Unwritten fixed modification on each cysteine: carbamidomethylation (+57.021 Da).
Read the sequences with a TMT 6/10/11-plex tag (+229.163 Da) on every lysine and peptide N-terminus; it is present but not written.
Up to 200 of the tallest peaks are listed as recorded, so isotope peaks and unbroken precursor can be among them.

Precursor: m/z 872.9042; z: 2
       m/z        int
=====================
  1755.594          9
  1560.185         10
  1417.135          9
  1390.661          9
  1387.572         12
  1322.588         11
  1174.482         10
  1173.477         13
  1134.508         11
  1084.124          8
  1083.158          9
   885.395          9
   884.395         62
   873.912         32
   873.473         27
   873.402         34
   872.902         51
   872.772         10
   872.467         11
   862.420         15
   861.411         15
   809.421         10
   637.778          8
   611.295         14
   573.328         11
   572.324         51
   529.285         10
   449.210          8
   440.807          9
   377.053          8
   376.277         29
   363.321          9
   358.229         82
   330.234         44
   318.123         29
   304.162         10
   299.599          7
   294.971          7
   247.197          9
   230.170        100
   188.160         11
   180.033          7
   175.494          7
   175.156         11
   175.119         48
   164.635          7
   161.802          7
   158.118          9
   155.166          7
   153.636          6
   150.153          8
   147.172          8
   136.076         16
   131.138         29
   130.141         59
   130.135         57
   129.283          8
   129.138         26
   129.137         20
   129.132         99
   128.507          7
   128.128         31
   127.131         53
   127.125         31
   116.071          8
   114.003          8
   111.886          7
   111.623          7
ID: QVDSSDSGEYICR 0.75
Observed mass: 1743.794 Da
What each peak is: tag reporter (127.13); tag reporter (127.13); tag reporter (128.13); tag reporter (129.13); tag reporter (129.14); tag reporter (129.14); tag reporter (130.14); tag reporter (130.14); tag reporter (131.14); immonium Y (136.08); y1 (175.12); tag ion (230.17); y2-NH3 (318.12); a1 (330.23); b1 (358.23); b3 (572.32); b3 M+1 (573.33); y4 (611.30); b6 (861.41); b6 M+1 (862.42); precursor++ (872.90); precursor++ M+1 (873.40); y7 (884.40); y7 M+1 (885.40); b9 (1134.51); y10 (1173.48); y10 M+1 (1174.48); y12 (1387.57)

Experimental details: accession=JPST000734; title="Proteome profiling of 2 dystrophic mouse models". The sample originates from Mus musculus. Conditions of this sample: strain: C57BL/6 background; material: tibialis anterior muscle; health: mixed: healthy and Duchenne muscular dystrophy models; multiplexed genotypes: wild type, mdx, mdx52 (3 mice each); fraction: IEF fraction 10. The proteins had been digested by trypsin. Precursors were fragmented using HCD; instrument: Q Exactive.